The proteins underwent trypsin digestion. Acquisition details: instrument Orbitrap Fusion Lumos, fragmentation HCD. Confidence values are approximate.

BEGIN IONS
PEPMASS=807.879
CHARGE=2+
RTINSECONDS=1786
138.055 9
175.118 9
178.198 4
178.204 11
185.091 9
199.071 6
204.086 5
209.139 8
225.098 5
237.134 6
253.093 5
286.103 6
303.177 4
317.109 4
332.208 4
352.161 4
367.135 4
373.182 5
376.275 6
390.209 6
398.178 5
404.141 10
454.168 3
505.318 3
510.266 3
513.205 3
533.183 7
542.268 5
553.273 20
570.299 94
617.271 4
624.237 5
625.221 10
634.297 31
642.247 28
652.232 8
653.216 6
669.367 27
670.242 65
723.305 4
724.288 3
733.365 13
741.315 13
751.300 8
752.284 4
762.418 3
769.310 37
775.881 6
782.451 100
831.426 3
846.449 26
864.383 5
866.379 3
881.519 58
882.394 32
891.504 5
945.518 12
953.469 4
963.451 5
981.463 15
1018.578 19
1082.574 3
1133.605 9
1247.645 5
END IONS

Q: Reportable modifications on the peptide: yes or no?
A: Yes, the peptide is modified: acetylation on the N-terminus and oxidation on M11.

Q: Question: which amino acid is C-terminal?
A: Arginine (R)

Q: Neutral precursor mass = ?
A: 1613.743 Da, the result of (m/z minus 1.00728) times 2.

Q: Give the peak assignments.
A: y1 (175.118), b2-H2O (199.071), b3-H2O (286.103), y2 (303.177), internal-SND (317.109), internal-DHV (352.161), internal-NDH (367.135), y3-NH3 (373.182), y3 (390.209), internal-SSND (404.141), internal-SNDH (454.168), b5 (533.183), y5-CH4SO (570.299), y5-NH3 (617.271), y5 (634.297), a6 (642.247), b6-H2O (652.232), b6-NH3 (653.216), y6-CH4SO (669.367), b6 (670.242), y6 (733.365), a7 (741.315), b7-H2O (751.300), b7-NH3 (752.284), b7 (769.310), parent-CH4SO 2+ (775.881), y7-CH4SO (782.451), y7 (846.449), b8-H2O (864.383), y8-CH4SO (881.519), b8 (882.394), y8 (945.518), a9 (953.469), b9-H2O (963.451), b9 (981.463), y9-CH4SO (1018.578), y9 (1082.574), y10-CH4SO (1133.605), y11-CH4SO (1247.645)

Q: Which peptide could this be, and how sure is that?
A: [Acetyl]-SSSNDHVLVPM[Oxidation]SQR (prob. 99%)

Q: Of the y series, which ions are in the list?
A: y1, y2, y3, y5, y6, y7, y8 and y9.

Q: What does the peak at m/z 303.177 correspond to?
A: m/z 303.177 is assigned as y2, that is, the last 2 residues (QR), charge 1+.

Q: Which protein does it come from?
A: Broad substrate specificity ATP-binding cassette transporter ABCG2 (Abcg2, Q7TMS5), residues 2 to 15.